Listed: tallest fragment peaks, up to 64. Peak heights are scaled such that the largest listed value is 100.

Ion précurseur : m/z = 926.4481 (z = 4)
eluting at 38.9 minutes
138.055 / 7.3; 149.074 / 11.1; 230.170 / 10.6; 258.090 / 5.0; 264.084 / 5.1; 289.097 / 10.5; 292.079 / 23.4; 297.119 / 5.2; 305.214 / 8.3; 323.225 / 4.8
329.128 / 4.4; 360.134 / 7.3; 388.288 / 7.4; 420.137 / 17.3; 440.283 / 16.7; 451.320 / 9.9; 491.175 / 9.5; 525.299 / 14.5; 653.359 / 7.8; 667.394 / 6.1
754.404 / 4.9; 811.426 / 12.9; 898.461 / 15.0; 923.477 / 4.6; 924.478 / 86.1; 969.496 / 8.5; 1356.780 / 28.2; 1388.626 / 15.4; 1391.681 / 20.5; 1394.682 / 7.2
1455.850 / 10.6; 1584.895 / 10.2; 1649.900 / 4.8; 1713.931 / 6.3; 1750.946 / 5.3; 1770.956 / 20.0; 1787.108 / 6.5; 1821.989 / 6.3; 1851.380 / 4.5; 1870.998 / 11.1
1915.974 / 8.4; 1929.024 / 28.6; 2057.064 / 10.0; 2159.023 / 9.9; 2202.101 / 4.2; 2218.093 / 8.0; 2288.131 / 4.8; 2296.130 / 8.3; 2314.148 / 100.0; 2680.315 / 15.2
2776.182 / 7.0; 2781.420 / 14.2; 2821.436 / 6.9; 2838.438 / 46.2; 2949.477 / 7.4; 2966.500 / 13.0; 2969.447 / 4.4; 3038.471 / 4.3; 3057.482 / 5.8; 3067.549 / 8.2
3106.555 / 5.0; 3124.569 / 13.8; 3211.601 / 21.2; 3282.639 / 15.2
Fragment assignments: 451.320 y1, 667.394 y3, 924.478 y5, 1356.780 y6, 1455.850 y7, 1584.895 y8, 1713.931 y9, 1770.956 y10, 1929.024 y12, 2218.093 y14, 1388.626 b10, 360.134 internal C[+57.0215]QA, 305.214 whole tag
Peptide: [+304.2071]-MC[+57.0215]QASGTQGYPC[+57.0215]EGTGEEVK[+304.2071]PC[+57.0215]SEK[+304.2071] - 0.90
Modified residues: a TMTpro tag on the N-terminus, carbamidomethylation on C2, carbamidomethylation on C12, a TMTpro tag on K20, carbamidomethylation on C22 and a TMTpro tag on K25 | Theoretical neutral mass: 3701.7615 Da | Precursor mass error: +0.5 ppm | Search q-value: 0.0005 | Source protein: Adhesion G protein-coupled receptor B2 (Adgrb2, D3ZN99) | Protein positions: 491-515 | Observed mass: 3701.763 Da

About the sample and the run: Sample from Rattus norvegicus. Conditions of this sample: material: hippocampus; time: young adult (8 weeks old at start); tmt mix: ethanol gavage and water gavage rats; fraction: 20. Enzymatic digestion was performed using trypsin. Instrument | Q Exactive HF.